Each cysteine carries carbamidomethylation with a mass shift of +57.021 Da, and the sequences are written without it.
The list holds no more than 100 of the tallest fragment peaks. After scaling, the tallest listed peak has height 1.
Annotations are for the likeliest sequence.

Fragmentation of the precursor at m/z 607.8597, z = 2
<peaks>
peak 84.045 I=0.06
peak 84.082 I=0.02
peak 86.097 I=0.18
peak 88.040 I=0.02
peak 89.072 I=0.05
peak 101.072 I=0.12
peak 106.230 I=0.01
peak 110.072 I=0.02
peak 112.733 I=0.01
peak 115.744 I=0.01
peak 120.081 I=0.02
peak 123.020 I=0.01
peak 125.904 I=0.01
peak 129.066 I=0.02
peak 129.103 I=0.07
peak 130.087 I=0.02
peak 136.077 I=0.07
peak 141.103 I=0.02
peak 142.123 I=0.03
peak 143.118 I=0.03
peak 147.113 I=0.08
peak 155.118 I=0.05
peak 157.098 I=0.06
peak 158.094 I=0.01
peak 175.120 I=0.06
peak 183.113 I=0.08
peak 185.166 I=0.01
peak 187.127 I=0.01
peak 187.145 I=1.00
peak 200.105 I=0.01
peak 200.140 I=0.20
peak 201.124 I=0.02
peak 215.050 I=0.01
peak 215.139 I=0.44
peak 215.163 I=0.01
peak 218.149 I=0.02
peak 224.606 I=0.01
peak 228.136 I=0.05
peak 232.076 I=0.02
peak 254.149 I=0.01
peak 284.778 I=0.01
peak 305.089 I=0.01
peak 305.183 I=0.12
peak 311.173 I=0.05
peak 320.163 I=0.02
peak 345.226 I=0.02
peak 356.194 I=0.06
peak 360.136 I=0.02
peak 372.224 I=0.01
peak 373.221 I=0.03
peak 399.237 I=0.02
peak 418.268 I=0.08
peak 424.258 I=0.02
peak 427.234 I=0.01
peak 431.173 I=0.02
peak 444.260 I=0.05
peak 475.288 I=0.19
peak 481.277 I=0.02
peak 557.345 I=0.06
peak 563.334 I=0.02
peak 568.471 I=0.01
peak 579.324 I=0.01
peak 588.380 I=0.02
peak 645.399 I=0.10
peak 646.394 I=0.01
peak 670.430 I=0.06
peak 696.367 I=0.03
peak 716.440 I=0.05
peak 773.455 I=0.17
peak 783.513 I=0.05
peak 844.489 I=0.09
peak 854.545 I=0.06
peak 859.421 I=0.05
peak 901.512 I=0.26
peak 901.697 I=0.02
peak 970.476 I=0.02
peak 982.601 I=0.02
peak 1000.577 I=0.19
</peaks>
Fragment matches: 147.11 = y(1) +K | 218.15 = y(2) +A | 305.18 = y(3) +S | 418.27 = y(4) +L | 475.29 = y(5) +G | 588.38 = y(6) +I | 645.40 = y(7) +G | 716.44 = y(8) +A | 773.46 = y(9) +G | 844.49 = y(10) +A | 901.51 = y(11) +G | 1000.58 = y(12) +V | 215.14 = b(2) +TI | 129.10 = y(1)-H2O | 130.09 = y(1)-NH3 | 200.14 = y(2)-H2O | 201.12 = y(2)-NH3 | 424.26 = b(5)-H2O | 481.28 = b(6)-H2O | 187.15 = a(2) | 101.07 = int. GA-CO | 129.07 = int. GA | 157.10 = int. VG | 200.11 = int. AGA | 228.14 = int. VGA | 84.08 = imm K-NH3 | 86.10 = imm L/I
Ranking:
1) TIVGAGAGIGLSAK [near certain, 99%]
Theoretical neutral mass: 1213.7030 Da; Precursor mass error: +1.5 ppm; Intensity explained: 72%; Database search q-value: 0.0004; Precursor neutral mass: 1213.705 Da; Residues the ladder does not order: T1-I2

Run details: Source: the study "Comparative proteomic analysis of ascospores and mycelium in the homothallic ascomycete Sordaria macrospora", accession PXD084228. The sample was sourced from Sordaria macrospora. Mycelium (liquid SWG, 4 days) or ascospores (solid SWG, 9-12 days) ground in liquid nitrogen, lysed; 12% SDS-PAGE lanes cut into 6 slices, in-gel digestion, C18 STAGE tips; nanoLC C18 on Q Exactive HF, data-dependent top-10 HCD. Sample conditions: genotype: wild type; medium: SWG medium. Protease for the digest: trypsin. Instrument: Q Exactive HF, HCD.